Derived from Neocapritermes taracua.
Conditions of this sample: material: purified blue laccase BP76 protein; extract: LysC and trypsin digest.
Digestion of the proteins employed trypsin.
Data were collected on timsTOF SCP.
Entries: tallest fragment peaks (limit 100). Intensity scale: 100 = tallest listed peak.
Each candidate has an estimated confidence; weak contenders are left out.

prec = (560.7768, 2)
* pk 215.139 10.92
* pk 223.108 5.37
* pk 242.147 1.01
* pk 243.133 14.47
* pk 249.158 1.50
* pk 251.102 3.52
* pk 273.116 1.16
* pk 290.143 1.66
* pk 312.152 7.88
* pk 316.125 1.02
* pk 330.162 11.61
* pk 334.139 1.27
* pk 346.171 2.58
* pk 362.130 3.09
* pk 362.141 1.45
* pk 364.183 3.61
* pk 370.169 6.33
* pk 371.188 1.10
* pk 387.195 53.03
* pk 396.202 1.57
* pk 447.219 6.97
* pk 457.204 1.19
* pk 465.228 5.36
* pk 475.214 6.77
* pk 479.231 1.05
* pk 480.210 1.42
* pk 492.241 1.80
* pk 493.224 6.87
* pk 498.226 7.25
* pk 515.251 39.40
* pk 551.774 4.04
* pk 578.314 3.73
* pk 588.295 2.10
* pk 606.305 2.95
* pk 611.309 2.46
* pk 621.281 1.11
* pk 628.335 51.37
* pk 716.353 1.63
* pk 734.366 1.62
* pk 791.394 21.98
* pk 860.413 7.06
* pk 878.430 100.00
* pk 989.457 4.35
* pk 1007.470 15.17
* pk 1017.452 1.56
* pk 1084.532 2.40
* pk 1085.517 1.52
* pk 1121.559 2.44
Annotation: 878.430 [y_7], 387.195 [y_3], 628.335 [y_5], 515.251 [y_4], 791.394 [y_6], 1007.470 [y_8], 243.133 [b_2], 330.162 [b_3], 215.139 [a_2], 312.152 [b_3-H2O], 498.226 [y_4-NH3], 860.413 [y_7-H2O], 493.224 [b_4], 475.214 [b_4-H2O], 370.169 [y_3-NH3], 223.108 [internal-SY-CO], 465.228 [a_4], 989.457 [y_8-H2O], 551.774 [parent-H2O 2+], 578.314 [a_5], 364.183 [internal-SYL], 251.102 [internal-SY], 606.305 [b_5], 346.171 [internal-SYL-H2O], 611.309 [y_5-NH3], 588.295 [b_5-H2O], 492.241 [internal-SYLQ], 290.143 [y_2], 716.353 [b_6-H2O], 734.366 [b_6], 396.202 [y_6 2+], 273.116 [y_2-NH3], 242.147 [internal-LQ]
Candidate: LESYLQPDR
How sure: 99%
Other contenders: none close
PTMs: none | Elemental formula: C49H77N13O17 | Precursor mass error: -15.1 ppm | Explained intensity: 93% | Bond coverage: 7 of 8 | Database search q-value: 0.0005 | From protein: Laccase BP76 (A0A0S3AND7) | Measured neutral mass: 1119.539 Da